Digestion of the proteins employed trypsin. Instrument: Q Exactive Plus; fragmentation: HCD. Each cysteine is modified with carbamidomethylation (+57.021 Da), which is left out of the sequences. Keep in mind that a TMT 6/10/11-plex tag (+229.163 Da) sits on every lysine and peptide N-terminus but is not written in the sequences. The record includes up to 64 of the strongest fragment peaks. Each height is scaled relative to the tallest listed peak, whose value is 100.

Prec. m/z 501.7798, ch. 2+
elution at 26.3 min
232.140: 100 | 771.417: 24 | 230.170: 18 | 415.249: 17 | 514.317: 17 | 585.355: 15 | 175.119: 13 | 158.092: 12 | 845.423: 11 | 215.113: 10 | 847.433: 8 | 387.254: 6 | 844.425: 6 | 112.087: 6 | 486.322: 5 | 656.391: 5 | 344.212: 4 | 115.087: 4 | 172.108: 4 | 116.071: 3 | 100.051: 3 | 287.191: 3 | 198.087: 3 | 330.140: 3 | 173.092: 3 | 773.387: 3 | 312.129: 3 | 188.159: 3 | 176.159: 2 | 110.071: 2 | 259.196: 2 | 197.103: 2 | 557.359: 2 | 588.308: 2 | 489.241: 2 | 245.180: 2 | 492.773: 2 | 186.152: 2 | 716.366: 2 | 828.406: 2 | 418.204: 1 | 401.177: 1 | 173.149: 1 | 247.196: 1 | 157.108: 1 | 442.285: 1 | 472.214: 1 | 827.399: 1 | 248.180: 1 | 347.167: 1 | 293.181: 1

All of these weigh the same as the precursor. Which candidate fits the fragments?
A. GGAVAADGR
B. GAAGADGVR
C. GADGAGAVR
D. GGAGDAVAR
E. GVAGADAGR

A fits best.

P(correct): 0.99
Matched peaks: y2 232.140 | b7 771.417 | intact tag 230.170 | b3 415.249 | b4 514.317 | b5 585.355 | y1 175.119 | y1-NH3 158.092 | y2-NH3 215.113 | a3 387.254 | imm R-NH3 112.087 | a4 486.322 | b6 656.391 | b2 344.212 | b1 287.191 | y3-NH3 330.140 | a1 259.196 | a5 557.359 | y6 588.308 | y5 489.241 | precursor-H2O²⁺ 492.773 | y8 716.366 | y4 418.204 | y4-NH3 401.177 | y1-H2O 157.108 | y5-NH3 472.214 | y3 347.167